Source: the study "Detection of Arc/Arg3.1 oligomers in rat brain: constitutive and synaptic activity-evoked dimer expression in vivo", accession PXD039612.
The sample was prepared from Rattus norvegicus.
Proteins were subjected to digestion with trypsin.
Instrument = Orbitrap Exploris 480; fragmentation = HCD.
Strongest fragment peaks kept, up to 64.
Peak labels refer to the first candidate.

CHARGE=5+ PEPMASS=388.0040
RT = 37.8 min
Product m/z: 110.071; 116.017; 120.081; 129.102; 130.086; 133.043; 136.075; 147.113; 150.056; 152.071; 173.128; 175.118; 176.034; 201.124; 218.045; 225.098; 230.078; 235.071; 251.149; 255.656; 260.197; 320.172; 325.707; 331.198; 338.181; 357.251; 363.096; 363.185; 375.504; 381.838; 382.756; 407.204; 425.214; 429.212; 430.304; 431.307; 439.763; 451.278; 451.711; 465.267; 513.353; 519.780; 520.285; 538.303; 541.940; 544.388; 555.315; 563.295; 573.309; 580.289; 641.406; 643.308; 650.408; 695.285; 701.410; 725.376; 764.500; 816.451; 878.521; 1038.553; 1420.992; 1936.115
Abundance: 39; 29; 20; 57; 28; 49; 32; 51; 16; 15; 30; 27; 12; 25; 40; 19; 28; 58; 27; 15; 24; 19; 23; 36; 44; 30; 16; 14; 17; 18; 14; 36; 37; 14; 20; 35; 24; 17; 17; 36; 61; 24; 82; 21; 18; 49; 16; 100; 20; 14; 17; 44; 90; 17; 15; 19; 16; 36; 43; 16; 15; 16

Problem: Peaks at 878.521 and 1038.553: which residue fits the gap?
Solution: The gap amounts to 160.032; the matching residue is cysteine (C) with carbamidomethylation at residue mass 160.031.

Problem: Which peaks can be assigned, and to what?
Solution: 110.071 -> imm(H); 129.102 -> y1-H2O; 130.086 -> y1-NH3; 133.043 -> imm(C(cam)); 147.113 -> y1; 173.128 -> a2; 201.124 -> b2; 225.098 -> int HS; 251.149 -> int LH; 260.197 -> y2; 320.172 -> int SLH-H2O; 325.707 -> y5++; 338.181 -> int SLH; 357.251 -> y3; 363.096 -> int SC[Carbamidomethyl]D; 425.214 -> int SLHS; 429.212 -> y10+++; 439.763 -> y7++; 513.353 -> y4; 519.780 -> y8++; 520.285 -> b5-H2O; 538.303 -> b5; 563.295 -> y9++; 643.308 -> y10++; 650.408 -> y5; 878.521 -> y7; 1038.553 -> y8

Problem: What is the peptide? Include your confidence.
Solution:
* LSLHSLC[Carbamidomethyl]SC[Carbamidomethyl]DIHRPLK [0.95]

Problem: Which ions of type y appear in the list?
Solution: y1, y2, y3, y4, y5, y7, y8, y9 and y10.

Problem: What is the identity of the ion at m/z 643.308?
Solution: At m/z 643.308 the ion is y10++, which denotes the last 10 residues (CSCDIHRPLK), charge 2+.

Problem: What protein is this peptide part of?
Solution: Copine-6 (Cpne6, A6KH05), residues 209 to 224.

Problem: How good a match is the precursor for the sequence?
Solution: Theoretical m/z = 388.0037, thus error = +0.9 ppm.